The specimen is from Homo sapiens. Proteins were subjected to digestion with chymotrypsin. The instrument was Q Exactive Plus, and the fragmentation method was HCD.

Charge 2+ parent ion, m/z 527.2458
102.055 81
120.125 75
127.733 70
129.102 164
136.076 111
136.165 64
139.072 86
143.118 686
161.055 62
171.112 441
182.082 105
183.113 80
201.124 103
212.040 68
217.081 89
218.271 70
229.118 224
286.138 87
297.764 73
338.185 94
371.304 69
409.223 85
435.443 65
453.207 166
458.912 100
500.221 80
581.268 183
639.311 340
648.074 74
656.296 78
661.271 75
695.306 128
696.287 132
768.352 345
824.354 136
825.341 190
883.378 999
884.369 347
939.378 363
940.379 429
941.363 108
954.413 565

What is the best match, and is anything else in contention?
VADETERAY
Estimated probability: 99%

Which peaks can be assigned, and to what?
imm. E = 102.055 | imm. Y = 136.076 | a2 = 143.118 | b2 = 171.112 | y1 = 182.082 | b3 = 286.138 | y3 = 409.223 | y5 = 639.311 | y6 = 768.352 | y7 = 883.378 | y8 = 954.413

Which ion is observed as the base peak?
The m/z 883.378 peak is y7, meaning the last 7 residues (DETERAY), charge 1+.

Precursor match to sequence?
m/z (calc) = 527.2460; error = -0.4 ppm.